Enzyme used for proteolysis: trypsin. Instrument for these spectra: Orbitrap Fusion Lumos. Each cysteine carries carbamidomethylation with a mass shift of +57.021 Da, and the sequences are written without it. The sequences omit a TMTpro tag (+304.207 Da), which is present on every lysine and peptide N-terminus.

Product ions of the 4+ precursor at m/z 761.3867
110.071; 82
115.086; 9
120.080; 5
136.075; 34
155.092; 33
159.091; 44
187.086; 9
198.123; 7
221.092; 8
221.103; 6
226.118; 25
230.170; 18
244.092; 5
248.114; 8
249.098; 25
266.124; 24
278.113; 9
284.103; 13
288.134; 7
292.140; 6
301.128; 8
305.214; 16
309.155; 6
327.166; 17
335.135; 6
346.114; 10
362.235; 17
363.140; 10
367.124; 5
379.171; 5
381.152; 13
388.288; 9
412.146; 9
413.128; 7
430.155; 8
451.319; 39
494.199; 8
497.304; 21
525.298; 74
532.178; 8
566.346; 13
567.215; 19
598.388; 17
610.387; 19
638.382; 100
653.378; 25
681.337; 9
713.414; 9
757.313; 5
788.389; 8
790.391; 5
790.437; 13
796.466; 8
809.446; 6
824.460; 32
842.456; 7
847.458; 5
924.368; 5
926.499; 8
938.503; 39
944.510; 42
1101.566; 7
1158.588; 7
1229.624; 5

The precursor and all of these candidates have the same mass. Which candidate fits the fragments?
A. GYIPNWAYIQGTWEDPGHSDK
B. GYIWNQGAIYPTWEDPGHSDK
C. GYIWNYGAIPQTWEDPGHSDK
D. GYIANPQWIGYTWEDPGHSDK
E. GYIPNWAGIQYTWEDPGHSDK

Chosen: C (GYIWNYGAIPQTWEDPGHSDK).

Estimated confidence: 0.99
Fragment annotation: 110.071 = imm H; 136.075 = imm Y; 159.091 = imm W; 198.123 = int(PQ-CO); 221.092 = int(YG); 226.118 = int(PQ); 278.113 = int(NY); 288.134 = int(TW); 292.140 = int(PGH); 301.128 = int(WN); 305.214 = intact tag; 309.155 = int(PQT-H2O); 327.166 = int(PQT); 335.135 = int(NYG); 362.235 = b1; 379.171 = int(PGHS); 451.319 = y1; 494.199 = int(PGHSD); 497.304 = a2; 525.298 = b2; 566.346 = y2; 610.387 = a3; 638.382 = b3; 653.378 = y3; 757.313 = int(PQTWED); 790.437 = y4; 796.466 = a4; 824.460 = b4; 847.458 = y5; 926.499 = y6-H2O; 938.503 = b5; 944.510 = y6; 1101.566 = b6; 1158.588 = b7; 1229.624 = b8